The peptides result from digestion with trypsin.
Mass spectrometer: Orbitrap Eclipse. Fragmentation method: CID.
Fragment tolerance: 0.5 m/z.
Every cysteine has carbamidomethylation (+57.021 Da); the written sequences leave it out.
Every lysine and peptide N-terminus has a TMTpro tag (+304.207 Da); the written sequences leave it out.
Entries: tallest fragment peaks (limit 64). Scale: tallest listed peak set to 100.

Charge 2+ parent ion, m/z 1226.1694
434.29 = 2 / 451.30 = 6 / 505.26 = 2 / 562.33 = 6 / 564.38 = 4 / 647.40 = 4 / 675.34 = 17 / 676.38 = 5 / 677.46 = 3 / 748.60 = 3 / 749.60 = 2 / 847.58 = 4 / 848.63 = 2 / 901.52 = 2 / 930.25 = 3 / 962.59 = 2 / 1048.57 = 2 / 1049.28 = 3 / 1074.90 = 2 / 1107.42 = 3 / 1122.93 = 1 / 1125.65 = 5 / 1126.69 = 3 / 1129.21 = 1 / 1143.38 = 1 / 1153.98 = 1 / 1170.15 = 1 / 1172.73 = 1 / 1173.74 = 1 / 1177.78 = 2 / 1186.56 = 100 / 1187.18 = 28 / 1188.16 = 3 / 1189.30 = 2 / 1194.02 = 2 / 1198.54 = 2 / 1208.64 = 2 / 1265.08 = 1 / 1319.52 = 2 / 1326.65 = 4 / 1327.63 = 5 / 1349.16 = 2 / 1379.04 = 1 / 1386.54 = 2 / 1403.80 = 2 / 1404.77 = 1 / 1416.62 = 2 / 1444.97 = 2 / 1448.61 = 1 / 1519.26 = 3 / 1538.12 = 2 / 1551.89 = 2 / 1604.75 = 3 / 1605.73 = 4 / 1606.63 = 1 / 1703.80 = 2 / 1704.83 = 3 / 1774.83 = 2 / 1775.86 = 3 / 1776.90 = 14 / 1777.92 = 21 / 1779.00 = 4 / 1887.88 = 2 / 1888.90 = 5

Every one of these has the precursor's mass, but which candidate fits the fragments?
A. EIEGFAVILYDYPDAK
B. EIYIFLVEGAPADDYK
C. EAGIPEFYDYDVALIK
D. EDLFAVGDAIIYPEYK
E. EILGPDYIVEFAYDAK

Candidate C.

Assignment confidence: 0.99
Interpreted peaks:
| m/z | ion |
|---|---|
| 451.30 | y1 |
| 562.33 | b3 |
| 564.38 | y2 |
| 647.40 | a4 |
| 675.34 | b4 |
| 676.38 | b4 13C |
| 677.46 | y3 |
| 748.60 | y4 |
| 749.60 | y4 13C |
| 847.58 | y5 |
| 848.63 | y5 13C |
| 901.52 | b6 |
| 962.59 | y6 |
| 1048.57 | b7 |
| 1125.65 | y7 |
| 1126.69 | y7 13C |
| 1326.65 | b9 |
| 1604.75 | b11 |
| 1703.80 | b12 |
| 1774.83 | b13 |
| 1776.90 | y12 |
| 1887.88 | b14 |